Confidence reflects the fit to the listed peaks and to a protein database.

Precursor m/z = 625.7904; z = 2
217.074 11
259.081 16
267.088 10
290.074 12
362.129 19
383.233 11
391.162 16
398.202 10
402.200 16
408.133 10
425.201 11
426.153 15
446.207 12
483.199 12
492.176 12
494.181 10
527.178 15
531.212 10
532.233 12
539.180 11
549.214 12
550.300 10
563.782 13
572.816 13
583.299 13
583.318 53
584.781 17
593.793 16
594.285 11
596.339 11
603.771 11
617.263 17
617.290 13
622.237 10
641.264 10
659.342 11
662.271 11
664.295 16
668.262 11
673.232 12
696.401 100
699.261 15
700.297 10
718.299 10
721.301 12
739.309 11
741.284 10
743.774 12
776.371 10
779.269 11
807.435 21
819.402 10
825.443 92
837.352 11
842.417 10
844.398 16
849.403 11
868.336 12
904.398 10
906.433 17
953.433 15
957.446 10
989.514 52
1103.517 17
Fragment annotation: 383.23 y3, 583.32 y5, 696.40 y6, 825.44 y7, 1103.52 y9, 668.26 b5, 739.31 b6, 868.34 b7, 807.44 y7-H2O, 593.79 prec-CH4SO^2+
Rank 1: M[Oxidation]DYELAEVHK
Est. probability: 0.99
Elemental formula: C54H83N13O19S
Precursor mass error: +1.1 ppm
Cleavages seen: 6 of 9

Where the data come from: The sample derives from Mus musculus. Sample conditions: method: nanoLC-MS/MS, timsTOF Pro. Enzymatic digestion was performed using trypsin.